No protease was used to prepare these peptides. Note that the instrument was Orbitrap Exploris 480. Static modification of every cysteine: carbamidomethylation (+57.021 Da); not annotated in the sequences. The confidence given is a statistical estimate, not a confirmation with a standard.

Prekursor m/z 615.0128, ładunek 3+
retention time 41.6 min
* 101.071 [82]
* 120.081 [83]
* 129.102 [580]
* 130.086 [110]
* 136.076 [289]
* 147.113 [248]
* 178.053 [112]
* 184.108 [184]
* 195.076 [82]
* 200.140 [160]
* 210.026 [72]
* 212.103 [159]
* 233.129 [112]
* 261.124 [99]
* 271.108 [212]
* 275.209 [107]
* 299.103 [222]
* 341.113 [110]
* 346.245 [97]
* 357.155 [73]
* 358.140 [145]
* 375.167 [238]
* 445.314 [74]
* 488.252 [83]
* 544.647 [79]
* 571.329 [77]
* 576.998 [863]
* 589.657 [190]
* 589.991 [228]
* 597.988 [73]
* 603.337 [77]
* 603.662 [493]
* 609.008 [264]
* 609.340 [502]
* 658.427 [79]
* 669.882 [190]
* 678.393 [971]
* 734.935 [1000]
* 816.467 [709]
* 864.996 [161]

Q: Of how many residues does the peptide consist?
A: Its length is 16 residues.

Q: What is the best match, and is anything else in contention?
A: NPYLQGQRLDNVVAKK (confidence 99%)

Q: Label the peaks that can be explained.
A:
101.071	Q immonium
129.102	y1-18
130.086	y1-17
136.076	Y immonium
147.113	y1
184.108	a2
195.076	b2-17
200.140	internal AK
212.103	b2
233.129	internal PY-28
261.124	internal PY
275.209	y2
346.245	y3
357.155	b3-18
358.140	b3-17
375.167	b3
445.314	y4
488.252	b4
544.647	y14^3
576.998	y15^3
609.008	prec-18^3
609.340	prec-17^3
658.427	y6
669.882	y12-17^2
678.393	y12^2
734.935	y13^2
816.467	y14^2
864.996	y15^2